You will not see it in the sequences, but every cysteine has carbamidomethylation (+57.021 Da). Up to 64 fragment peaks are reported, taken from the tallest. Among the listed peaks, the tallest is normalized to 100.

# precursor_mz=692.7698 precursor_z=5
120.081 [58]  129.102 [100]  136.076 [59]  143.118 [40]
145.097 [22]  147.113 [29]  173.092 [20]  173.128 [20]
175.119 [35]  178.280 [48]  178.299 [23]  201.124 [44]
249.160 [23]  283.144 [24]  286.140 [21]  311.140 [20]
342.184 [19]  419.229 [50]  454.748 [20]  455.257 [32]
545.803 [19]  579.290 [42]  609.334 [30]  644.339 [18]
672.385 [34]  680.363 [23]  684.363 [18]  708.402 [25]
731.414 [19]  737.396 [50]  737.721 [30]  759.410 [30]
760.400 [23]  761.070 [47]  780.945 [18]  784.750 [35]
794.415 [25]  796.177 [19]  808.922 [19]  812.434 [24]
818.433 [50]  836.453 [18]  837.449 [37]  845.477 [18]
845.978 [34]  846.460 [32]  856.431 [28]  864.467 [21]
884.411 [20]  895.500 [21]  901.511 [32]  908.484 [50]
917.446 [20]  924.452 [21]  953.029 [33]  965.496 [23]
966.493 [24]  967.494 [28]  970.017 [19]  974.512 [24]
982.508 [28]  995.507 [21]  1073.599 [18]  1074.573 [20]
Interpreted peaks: y1 +R 175.119, y6 672.385, y8 +TK 901.511, y20^3+ 737.396, y21^3+ +A 761.070, y22^3+ +A 784.750, y23^3+ +T 818.433, b7 609.334, b8 +V 708.402, b9 +E 837.449, b9^2+ 419.229, b10 +A 908.484, b10^2+ 454.748, b12-H2O^2+ 545.803
Plausible peptides:
* GSPKPAAVEAVTAAGSQHIQTLTDEVTKQGNVVR - 0.90
Modified residues: none; Matched intensity: 27%; Source protein: Methionine--tRNA ligase, cytoplasmic (Mars1, Q68FL6); Position in protein: 826-859; Species: Mus musculus; Measured neutral mass: 3458.813 Da

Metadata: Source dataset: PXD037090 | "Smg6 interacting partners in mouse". The sample material stems from Mus musculus. Sample conditions: material: chromatoid body from testis; genotype: control (Smg6 floxed, Ngn3-Cre negative); extract: DDX4 immunoprecipitation (chromatoid body isolation). Digestion protease: trypsin. Tandem mass spectra were obtained on LTQ Orbitrap Elite by means of HCD fragmentation.